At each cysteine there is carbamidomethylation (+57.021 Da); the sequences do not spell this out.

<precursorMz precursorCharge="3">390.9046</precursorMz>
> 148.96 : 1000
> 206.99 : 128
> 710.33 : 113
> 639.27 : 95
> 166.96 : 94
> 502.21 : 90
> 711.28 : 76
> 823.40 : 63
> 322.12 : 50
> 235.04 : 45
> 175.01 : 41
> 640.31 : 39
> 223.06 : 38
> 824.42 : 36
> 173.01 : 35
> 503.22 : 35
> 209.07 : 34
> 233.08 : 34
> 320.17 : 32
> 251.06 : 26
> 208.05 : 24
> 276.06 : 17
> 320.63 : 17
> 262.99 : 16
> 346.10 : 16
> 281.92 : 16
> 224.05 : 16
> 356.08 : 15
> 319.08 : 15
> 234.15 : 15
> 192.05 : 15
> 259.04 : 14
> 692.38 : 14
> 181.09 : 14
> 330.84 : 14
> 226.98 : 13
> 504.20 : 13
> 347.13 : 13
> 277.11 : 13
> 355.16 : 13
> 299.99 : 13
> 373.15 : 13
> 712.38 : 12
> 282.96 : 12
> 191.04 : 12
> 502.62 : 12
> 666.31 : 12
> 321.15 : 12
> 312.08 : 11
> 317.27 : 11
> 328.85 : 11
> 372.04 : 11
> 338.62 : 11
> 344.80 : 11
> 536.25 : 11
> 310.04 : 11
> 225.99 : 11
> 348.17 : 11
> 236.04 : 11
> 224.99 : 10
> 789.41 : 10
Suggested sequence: ISFLAHLLTR [confident]
Modified residues: none
Formula: C55H91N15O13
Calculated monoisotopic mass: 1169.6921 Da
Error: -0.1 ppm
Bond coverage: 5 of 9
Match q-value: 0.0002
Protein: Adenylyl-sulfate kinase (cysC, Q10XN1)
Protein positions: 69-78
Order not fixed by the main ion series: I1-F3, L7-T9
Marked peaks: 710.33 = y6, 639.27 = y5, 502.21 = y4, 823.40 = y7, 175.01 = y1, 640.31 = y5 iso1, 824.42 = y7 iso1, 173.01 = a2

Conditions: The sample analysed here came from Trichodesmium erythraeum IMS101. Experimental condition: strain: IMS101. Digestion enzyme: trypsin. These spectra were measured on Orbitrap Fusion. MS2 resolution: low (0.5 m/z tolerance).